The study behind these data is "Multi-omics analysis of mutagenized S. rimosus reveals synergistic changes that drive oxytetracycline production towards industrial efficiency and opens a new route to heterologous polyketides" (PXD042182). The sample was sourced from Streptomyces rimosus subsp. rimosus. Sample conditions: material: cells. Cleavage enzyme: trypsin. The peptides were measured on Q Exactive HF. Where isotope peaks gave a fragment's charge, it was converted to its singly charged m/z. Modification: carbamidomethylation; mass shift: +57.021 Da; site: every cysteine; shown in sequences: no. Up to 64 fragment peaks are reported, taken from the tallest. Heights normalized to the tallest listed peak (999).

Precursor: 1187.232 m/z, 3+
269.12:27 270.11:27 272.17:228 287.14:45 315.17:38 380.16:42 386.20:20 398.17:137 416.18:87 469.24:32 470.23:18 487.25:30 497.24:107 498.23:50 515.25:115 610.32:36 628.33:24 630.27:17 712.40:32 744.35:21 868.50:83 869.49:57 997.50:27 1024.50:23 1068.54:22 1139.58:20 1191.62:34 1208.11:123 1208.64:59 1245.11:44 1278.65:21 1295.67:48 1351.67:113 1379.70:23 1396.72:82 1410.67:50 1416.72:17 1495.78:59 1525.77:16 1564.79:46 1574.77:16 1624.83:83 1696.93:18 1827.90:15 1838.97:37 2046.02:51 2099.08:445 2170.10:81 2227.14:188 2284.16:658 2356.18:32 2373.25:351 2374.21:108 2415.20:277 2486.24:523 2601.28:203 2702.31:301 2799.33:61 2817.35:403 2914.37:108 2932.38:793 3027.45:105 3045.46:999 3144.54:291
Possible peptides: {"EASQVLDDTDAMGGAPYTLEVTSPGADRPLTEPR": "99%"}
Modified residues: none | Monoisotopic mass: 3558.6784 Da | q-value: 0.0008 | Species: Streptomyces rimosus | Measured neutral mass: 3558.674 Da | Order not shown by the fragments: E1-Q4, P16-Y17, T18-L19, P24-D27, P29-E32, P33-R34
What each peak is:
269.12 27 internal-ASQ-H2O
270.11 27 b3-H2O
272.17 228 y2
287.14 45 internal-ASQ
315.17 38 internal-SQV
380.16 42 unknown
386.20 20 internal-ASQV
398.17 137 b4-H2O
416.18 87 b4
469.24 32 unknown
470.23 18 unknown
487.25 30 a5
497.24 107 b5-H2O
498.23 50 b5-NH3
515.25 115 b5
610.32 36 b6-H2O
628.33 24 b6
630.27 17 unknown
712.40 32 y6
744.35 21 unknown
868.50 83 y7
869.49 57 unknown
997.50 27 unknown
1024.50 23 unknown
1068.54 22 unknown
1139.58 20 unknown
1191.62 34 y11-NH3
1208.11 123 y23++
1208.64 59 y11
1245.11 44 unknown
1278.65 21 y12-NH3
1295.67 48 y12
1351.67 113 y26++
1379.70 23 y13-NH3
1396.72 82 y13
1410.67 50 unknown
1416.72 17 unknown
1495.78 59 y14
1525.77 16 unknown
1564.79 46 unknown
1574.77 16 unknown
1624.83 83 y15
1696.93 18 unknown
1827.90 15 unknown
1838.97 37 y17
2046.02 51 unknown
2099.08 445 y19
2170.10 81 y20
2227.14 188 y21
2284.16 658 y22
2356.18 32 unknown
2373.25 351 unknown
2374.21 108 unknown
2415.20 277 y23
2486.24 523 y24
2601.28 203 y25
2702.31 301 y26
2799.33 61 y27-H2O
2817.35 403 y27
2914.37 108 y28-H2O
2932.38 793 y28
3027.45 105 y29-H2O
3045.46 999 y29
3144.54 291 y30